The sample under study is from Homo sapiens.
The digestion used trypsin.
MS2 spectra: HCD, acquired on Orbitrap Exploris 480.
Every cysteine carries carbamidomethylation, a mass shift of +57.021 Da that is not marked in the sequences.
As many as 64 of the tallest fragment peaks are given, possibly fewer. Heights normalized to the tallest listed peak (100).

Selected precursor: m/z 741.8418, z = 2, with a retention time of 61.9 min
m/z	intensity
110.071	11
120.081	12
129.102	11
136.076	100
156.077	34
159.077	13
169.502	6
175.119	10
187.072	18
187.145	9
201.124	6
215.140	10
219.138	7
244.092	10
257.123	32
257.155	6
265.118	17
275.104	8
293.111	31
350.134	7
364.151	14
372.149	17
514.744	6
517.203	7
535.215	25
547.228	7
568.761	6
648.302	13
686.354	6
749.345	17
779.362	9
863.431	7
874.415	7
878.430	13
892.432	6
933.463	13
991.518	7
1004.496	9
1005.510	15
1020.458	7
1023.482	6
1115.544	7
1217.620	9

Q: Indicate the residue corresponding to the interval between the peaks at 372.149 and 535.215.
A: The difference is 163.066, which corresponds to tyrosine (Y), residue mass 163.063.

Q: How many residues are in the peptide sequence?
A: Residue count: 13.

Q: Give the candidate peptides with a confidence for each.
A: GEYEAALTIYDTH (99%)

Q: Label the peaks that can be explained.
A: Y immonium 136.076, y1 156.077, y2 257.123, internal EY 293.111, y4 535.215, b2 187.072, y6 749.345, y3 372.149, internal EY-CO 265.118, internal YEA 364.151, y5 648.302, y8 933.463, a2 159.077, H immonium 110.071, internal LT 215.140, y9 1004.496, internal LT-CO 187.145, internal EY-H2O 275.104, b3 350.134, y4-H2O 517.203, y10-H2O 1115.544

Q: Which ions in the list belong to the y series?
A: y1, y2, y3, y4, y5, y6, y8 and y9.